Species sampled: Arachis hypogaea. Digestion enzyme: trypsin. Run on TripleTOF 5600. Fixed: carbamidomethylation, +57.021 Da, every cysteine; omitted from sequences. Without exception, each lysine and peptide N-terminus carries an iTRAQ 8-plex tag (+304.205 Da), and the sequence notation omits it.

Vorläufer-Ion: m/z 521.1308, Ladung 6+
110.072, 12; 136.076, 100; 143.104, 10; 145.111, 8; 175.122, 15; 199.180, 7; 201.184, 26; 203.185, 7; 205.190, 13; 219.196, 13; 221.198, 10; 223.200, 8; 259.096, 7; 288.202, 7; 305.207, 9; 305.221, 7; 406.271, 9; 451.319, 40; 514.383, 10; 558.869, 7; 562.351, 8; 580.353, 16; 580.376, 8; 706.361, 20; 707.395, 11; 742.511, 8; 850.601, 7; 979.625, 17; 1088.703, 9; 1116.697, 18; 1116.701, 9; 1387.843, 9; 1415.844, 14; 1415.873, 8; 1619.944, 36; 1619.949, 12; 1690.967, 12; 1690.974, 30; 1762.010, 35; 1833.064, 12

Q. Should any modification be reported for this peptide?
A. No modifications to list.

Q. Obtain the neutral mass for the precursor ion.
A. 3120.741 Da; that is (m/z − 1.00728) times 6.

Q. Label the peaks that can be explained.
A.
y(1): 451.319
y(2): 580.353
b(2): 850.601
b(3): 979.625
b(4): 1116.697
b(7): 1415.844
b(9): 1619.944
b(10): 1690.974
b(11): 1762.010
b(12): 1833.064
y(2)-H2O: 562.351
y(11)-H2O²⁺: 707.395
a(4): 1088.703
a(7): 1387.843
H immonium: 110.072
Y immonium: 136.076

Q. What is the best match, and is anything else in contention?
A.
* KLEHLGEFGAAAAGAYALYEK (secure, 99%)

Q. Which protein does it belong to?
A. Abscisic stress-ripening protein (Ahy_B09g099345, A0A444XUG3), residues 145 to 165; number of other genes with the same peptide: 2.

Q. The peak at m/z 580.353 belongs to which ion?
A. For m/z 580.353, the assignment is y(2): the last 2 residues (EK), charge 1+.

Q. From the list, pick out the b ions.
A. b2, b3, b4, b7, b9, b10, b11 and b12.